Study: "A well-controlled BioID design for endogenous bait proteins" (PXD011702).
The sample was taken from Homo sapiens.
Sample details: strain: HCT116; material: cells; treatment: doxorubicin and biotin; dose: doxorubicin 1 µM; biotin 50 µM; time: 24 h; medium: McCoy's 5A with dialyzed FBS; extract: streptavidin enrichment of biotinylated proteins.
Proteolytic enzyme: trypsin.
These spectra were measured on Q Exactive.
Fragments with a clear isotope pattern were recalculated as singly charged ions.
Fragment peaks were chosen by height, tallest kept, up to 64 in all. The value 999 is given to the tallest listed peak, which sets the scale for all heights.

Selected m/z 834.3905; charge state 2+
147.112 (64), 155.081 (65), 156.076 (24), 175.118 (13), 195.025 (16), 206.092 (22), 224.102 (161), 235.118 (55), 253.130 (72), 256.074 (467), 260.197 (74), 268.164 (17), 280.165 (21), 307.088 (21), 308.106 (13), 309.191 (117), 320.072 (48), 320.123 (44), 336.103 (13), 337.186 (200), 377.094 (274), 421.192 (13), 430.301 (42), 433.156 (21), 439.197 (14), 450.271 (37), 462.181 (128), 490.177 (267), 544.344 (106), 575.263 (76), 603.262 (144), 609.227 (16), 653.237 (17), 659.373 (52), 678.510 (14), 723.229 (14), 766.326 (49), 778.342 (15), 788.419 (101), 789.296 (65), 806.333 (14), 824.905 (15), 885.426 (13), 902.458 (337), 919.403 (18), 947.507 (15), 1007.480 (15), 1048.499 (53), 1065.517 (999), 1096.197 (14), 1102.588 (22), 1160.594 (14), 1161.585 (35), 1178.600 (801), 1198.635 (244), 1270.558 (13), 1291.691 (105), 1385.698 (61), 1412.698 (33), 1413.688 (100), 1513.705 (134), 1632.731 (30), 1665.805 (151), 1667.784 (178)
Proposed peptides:
1) GPC[+119.0041]IIYNEDNGIIK (high)
Mass error: -1.8 ppm | Share of listed intensity explained: 64% | Bonds covered: 11 of 13 | Protein: Large ribosomal subunit protein uL4 (RPL4, P36578) | Location: 206-219 | Taxon: Homo sapiens
Ions assigned: y1 at 147.11, b2 at 155.08, y2 at 260.20, int. PC[+119.0041] at 320.07, int. C[+119.0041]I at 336.10, b3 at 377.09, y4 at 430.30, int. PC[+119.0041]I at 433.16, a4 at 462.18, b4 at 490.18, y5 at 544.34, b5 at 603.26, y6 at 659.37, b6 at 766.33, y7 at 788.42, y8-NH3 at 885.43, y8 at 902.46, y9-NH3 at 1048.50, y9 at 1065.52, y10-H2O at 1160.59, y10-NH3 at 1161.59, y10 at 1178.60, y11 at 1291.69, y12 at 1513.71, prec at 1667.78